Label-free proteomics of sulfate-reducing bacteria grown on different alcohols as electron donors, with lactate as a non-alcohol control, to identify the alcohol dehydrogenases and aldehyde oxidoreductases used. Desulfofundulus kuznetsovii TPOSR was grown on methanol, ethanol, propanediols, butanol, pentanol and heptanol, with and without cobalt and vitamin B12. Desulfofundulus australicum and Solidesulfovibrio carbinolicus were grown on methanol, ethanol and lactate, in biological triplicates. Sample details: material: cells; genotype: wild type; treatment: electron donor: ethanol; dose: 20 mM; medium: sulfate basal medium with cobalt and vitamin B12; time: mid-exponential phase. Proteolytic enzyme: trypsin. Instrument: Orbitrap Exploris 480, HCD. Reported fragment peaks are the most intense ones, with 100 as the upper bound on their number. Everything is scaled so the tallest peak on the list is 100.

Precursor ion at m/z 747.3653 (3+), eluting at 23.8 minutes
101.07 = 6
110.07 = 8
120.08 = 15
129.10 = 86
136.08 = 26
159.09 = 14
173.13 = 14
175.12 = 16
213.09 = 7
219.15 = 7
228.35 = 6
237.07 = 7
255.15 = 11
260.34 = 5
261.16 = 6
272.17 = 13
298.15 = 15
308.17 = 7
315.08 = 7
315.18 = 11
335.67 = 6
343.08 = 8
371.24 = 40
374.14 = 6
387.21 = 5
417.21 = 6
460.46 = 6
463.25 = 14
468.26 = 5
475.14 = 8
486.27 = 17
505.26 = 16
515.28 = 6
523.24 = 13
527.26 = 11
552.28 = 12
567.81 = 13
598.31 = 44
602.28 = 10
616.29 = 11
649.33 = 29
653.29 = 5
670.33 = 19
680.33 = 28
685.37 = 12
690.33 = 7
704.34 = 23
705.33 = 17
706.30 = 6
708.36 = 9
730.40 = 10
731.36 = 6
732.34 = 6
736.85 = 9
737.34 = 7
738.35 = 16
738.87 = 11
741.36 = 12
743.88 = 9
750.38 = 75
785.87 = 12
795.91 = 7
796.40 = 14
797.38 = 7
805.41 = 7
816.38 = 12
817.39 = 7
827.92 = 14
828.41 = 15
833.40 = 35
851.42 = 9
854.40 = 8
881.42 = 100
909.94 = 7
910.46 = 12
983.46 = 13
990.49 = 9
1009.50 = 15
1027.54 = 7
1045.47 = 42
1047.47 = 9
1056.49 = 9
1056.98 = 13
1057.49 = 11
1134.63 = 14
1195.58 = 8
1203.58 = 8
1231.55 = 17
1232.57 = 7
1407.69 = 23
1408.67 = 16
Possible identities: {"KFEQHYPDWKMTYDVPR": "99%"}
Mods: none | Chemical formula: C104H146N26O28S | Precursor mass error: +9.8 ppm | Protein: NAD-dependent epimerase (C3Y92_03590, A0A4P6HGZ1) | Location: 323-339 | Observed mass: 2239.074 Da
Marked peaks:
101.07 imm(Q)
110.07 imm(H)
120.08 imm(F)
136.08 imm(Y)
159.09 imm(W)
175.12 y1
213.09 internal-PD
255.15 y2-NH3
272.17 y2
315.18 internal-WK
335.67 b5^2+
371.24 y3
417.21 b6^2+
468.26 y4-H2O
486.27 y4
505.26 y8^2+
523.24 b8^2+
527.26 internal-PDWK
598.31 y9^2+
616.29 b9^2+
649.33 y5
653.29 b5-NH3
670.33 b5
680.33 b10^2+
704.34 y11^2+
736.85 b11-H2O^2+
737.34 b11-NH3^2+
741.36 prec-H2O^3+
750.38 y6
785.87 y12^2+
805.41 a6
816.38 b6-NH3
833.40 b6
854.40 y13^2+
881.42 y7
1009.50 y8
1045.47 b8
1047.47 y16-H2O^2+
1056.49 y16^2+
1195.58 y9
1231.55 b9
1407.69 y11